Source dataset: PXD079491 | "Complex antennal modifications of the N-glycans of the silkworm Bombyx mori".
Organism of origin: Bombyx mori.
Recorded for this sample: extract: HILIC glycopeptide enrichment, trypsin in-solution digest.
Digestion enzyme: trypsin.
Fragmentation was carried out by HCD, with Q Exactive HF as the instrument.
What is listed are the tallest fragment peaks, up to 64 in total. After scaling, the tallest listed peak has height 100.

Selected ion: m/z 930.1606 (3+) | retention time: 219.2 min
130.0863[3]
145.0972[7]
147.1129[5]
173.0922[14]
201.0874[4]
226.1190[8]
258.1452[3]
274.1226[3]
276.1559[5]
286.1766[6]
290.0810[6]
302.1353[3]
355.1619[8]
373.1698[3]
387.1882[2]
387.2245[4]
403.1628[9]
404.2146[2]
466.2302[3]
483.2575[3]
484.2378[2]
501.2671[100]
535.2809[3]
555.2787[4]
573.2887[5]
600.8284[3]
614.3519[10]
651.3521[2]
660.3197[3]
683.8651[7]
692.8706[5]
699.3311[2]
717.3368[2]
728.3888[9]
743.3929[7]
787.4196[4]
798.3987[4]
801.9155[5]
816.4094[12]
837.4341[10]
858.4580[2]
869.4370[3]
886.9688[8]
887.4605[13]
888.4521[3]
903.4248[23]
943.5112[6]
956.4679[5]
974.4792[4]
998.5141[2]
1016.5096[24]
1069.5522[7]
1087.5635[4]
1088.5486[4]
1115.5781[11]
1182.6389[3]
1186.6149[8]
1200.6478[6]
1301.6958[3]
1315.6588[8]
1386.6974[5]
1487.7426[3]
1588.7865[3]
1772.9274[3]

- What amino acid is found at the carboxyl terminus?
  Lysine, symbol K.

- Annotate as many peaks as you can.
  147.11 [y1], 276.16 [y2], 404.21 [y3], 501.27 [y4], 614.35 [y5], 743.39 [y6], 903.42 [y7], 1016.51 [y8], 1115.58 [y9], 1186.61 [y10], 1315.66 [y11], 1386.70 [y12], 1487.74 [y13], 1588.79 [y14], 173.09 [b2], 286.18 [b3], 387.22 [b4], 573.29 [b6], 660.32 [b7], 717.34 [b8], 816.41 [b9], 974.48 [b11], 1087.56 [b12], 1200.65 [b13], 1301.70 [b14], 1772.93 [b19], 130.09 [y1-17], 258.15 [y2-18], 387.19 [y3-17], 483.26 [y4-18], 484.24 [b5-18], 555.28 [b6-18], 699.33 [b8-18], 798.40 [b9-18], 869.44 [b10-18], 956.47 [b11-18], 1069.55 [b12-18], 1182.64 [b13-18], 145.10 [a2], 201.09 [internal AE], 226.12 [internal PQ], 274.12 [internal IC(cam)], 290.08 [internal C(cam)E], 302.14 [internal TAE], 355.16 [internal PQE], 373.17 [internal TAEA], 403.16 [internal IC(cam)E]

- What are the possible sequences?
  TALTDASGVASLLTTAEAVIC(cam)EIPQEK (prob. 0.99)

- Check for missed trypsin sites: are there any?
  None.

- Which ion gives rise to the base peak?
  The ion at m/z 501.2671 is y4, corresponding to the last 4 residues (PQEK), charge 1+.